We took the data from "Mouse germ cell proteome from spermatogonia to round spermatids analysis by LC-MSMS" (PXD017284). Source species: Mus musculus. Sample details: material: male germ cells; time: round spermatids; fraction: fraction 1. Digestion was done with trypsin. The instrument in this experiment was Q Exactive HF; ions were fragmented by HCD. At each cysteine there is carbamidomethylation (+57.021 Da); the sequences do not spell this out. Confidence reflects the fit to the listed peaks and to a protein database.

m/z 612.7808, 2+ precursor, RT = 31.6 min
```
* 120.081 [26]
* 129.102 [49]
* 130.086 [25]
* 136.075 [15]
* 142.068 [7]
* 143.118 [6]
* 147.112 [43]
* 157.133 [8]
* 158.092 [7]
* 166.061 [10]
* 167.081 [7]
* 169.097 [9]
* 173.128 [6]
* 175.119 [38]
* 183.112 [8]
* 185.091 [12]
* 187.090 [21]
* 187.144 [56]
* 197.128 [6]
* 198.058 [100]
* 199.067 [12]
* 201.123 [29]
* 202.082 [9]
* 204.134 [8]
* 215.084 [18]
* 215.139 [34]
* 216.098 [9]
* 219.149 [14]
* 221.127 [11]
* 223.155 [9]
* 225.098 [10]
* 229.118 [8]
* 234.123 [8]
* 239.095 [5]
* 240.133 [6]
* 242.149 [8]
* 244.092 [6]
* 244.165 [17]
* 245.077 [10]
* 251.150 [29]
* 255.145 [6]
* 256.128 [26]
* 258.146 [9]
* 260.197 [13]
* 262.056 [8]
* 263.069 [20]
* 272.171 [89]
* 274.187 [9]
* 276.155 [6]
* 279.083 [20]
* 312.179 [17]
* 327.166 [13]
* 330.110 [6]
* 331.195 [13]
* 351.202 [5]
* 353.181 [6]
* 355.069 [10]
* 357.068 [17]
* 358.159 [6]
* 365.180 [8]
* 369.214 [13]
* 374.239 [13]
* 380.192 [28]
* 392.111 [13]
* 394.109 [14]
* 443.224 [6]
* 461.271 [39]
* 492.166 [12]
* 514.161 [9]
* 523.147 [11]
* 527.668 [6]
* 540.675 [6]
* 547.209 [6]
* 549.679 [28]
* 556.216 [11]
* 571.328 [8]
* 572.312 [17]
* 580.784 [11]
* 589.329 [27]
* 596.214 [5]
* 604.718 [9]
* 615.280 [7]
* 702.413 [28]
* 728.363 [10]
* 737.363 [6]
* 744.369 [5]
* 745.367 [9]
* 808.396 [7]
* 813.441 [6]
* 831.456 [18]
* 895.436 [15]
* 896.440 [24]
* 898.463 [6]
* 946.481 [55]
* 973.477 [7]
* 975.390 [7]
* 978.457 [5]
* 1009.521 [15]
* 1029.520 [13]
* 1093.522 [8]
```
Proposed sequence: MM(+15.99)DEIQSNLK [0.85]; alternatively M(+15.99)MDEIQSNLK [0.15]
Mods: oxidation on M2
Calculated mass: 1223.5526 Da
Share of listed intensity explained: 28%
Bonds covered: 9 of 9
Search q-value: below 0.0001
Source protein: RING finger protein 17 (Rnf17, Q99MV7)
Protein positions: 1228-1237
Measured neutral mass: 1223.547 Da
Order not fixed by the main ion series: none
Peak labels (best match):
mz,ion
129.102,y1-H2O
130.086,y1-NH3
147.112,y1
215.084,b2-CH4SO
260.197,y2
279.083,b2
330.110,b3-CH4SO
358.159,internal-DEI
374.239,y3
392.111,internal-M(+15.99)DE
394.109,b3
443.224,internal-IQSN
461.271,y4
523.147,b4
580.784,parent-CH4SO++
589.329,y5
702.413,y6
813.441,y7-H2O
831.456,y7
946.481,y8
1029.520,y9-CH4SO
1093.522,y9